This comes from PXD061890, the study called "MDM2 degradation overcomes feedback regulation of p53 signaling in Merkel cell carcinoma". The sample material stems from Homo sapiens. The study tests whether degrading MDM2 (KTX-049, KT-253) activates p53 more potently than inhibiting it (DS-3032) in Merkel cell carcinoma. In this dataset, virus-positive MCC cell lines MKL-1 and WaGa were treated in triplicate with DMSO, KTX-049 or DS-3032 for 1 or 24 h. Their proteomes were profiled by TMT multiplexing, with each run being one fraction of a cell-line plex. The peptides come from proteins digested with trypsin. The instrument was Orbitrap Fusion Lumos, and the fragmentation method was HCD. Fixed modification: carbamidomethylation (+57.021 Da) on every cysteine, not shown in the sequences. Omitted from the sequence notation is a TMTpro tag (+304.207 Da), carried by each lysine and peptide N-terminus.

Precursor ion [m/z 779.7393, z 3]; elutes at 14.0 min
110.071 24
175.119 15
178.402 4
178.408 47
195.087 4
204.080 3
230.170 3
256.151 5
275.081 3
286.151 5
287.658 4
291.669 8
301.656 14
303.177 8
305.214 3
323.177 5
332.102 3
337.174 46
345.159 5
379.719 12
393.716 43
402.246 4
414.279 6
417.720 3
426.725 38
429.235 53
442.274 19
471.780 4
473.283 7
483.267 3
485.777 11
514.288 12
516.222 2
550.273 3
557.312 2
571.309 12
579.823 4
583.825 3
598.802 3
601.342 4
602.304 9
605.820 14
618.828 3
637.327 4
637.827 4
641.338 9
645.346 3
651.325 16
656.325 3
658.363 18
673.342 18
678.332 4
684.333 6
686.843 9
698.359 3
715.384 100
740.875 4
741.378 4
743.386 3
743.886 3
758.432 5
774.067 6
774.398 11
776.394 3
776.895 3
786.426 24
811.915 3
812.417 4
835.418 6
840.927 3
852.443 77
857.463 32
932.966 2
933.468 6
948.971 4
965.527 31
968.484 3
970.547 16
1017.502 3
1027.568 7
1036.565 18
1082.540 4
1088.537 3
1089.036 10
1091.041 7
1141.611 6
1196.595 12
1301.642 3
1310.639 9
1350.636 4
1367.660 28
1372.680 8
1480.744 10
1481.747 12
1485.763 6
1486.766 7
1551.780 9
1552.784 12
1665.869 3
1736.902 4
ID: HCALALGNCALHGGQAVQR, almost certain, 99%
Calculated mass: 2336.1915 Da
Precursor mass error: +2.0 ppm
Share of listed intensity explained: 83%
From protein: NAD(+) hydrolase SARM1 (SARM1, Q6SZW1)
Species: Homo sapiens
Measured neutral mass: 2336.196 Da
Fragment ions: y1 (175.119), y2 (303.177), y3 (402.246), y4 (473.283), y5 (601.342), y6 (658.363), y7 (715.384), y8 (852.443), y8²⁺ (426.725), y9 (965.527), y9²⁺ (483.267), y10 (1036.565), y11 (1196.595), y11²⁺ (598.802), y12 (1310.639), y13 (1367.660), y13²⁺ (684.333), y14 (1480.744), y14²⁺ (740.875), y15 (1551.780), y15²⁺ (776.394), b1 (442.274), b2 (602.304), b2²⁺ (301.656), b3 (673.342), b3²⁺ (337.174), b4 (786.426), b4²⁺ (393.716), b5 (857.463), b5²⁺ (429.235), b6 (970.547), b6²⁺ (485.777), b7 (1027.568), b7²⁺ (514.288), b8 (1141.611), b8²⁺ (571.309), b9 (1301.642), b9²⁺ (651.325), b10 (1372.680), b10²⁺ (686.843), b11 (1485.763), b11²⁺ (743.386), b12²⁺ (811.915), b15²⁺ (932.966), b16²⁺ (968.484), y2-NH3 (286.151), y6-NH3 (641.338), y7-NH3 (698.359), y8-NH3 (835.418), y13-NH3 (1350.636), b10-NH3²⁺ (678.332), a1 (414.279), a3 (645.346), a4 (758.432), precursor-NH3³⁺ (774.067), int(HG) (195.087), int(NC) (275.081), int(GNC) (332.102), int(CAL) (345.159), H immonium (110.071), tag ion (305.214), y14²⁺ iso1 (741.378), b11²⁺ iso1 (743.886), precursor-NH3³⁺ iso1 (774.398), y15²⁺ iso1 (776.895), b12²⁺ iso1 (812.417), y14 iso1 (1481.747), b11 iso1 (1486.766), y15 iso1 (1552.784)